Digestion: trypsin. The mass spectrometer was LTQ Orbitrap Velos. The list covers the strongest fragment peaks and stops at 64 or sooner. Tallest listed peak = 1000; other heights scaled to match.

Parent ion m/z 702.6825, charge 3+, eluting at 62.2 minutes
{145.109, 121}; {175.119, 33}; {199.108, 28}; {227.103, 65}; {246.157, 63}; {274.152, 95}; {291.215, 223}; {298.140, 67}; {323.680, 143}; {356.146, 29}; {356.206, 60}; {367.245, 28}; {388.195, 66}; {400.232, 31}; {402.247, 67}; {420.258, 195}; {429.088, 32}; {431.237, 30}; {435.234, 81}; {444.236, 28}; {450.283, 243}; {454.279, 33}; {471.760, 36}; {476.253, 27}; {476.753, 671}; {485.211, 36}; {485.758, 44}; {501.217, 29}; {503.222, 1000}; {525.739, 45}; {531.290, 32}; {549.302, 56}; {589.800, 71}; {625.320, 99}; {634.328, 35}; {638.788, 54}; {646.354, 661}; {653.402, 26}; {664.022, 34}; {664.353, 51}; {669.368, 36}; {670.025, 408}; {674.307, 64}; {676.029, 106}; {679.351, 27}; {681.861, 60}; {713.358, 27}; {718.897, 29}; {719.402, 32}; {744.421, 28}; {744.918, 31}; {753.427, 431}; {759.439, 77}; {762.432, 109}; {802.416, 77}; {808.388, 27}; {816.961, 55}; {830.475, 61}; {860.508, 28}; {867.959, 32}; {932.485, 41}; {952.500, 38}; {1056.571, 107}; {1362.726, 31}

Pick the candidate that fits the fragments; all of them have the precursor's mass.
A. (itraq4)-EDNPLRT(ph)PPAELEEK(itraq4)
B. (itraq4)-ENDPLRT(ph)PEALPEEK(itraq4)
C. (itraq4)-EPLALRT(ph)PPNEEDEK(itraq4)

(itraq4)-ENDPLRT(ph)PEALPEEK(itraq4), listed as B. Matched b and y ions: 10 for A, 17 for B and 4 for C.

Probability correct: 0.99
Identified fragments: tag ion at 145.109, int. PE-CO at 199.108, int. PE at 227.103, a1 at 246.157, b1 at 274.152, y1 at 291.215, int. PEA at 298.140, y4++ at 323.680, int. PEE at 356.146, int. PLR at 367.245, b2 at 388.195, y2-H2O at 402.247, y2 at 420.258, b6++ at 435.234, b7-H3PO4++ at 476.753, b3-H2O at 485.211, b3 at 503.222, b7++ at 525.739, y3-H2O at 531.290, y3 at 549.302, b9-H3PO4++ at 589.800, b10-H3PO4++ at 625.320, b9++ at 638.788, y4 at 646.354, p-H3PO4+++ at 670.025, b10++ at 674.307, b11-H3PO4++ at 681.861, b5 at 713.358, y12-H3PO4++ at 753.427, y5 at 759.439, y12++ at 802.416, y6 at 830.475, y14-H3PO4++ at 867.959, b7-H3PO4 at 952.500, y8 at 1056.571, b11-H3PO4 at 1362.726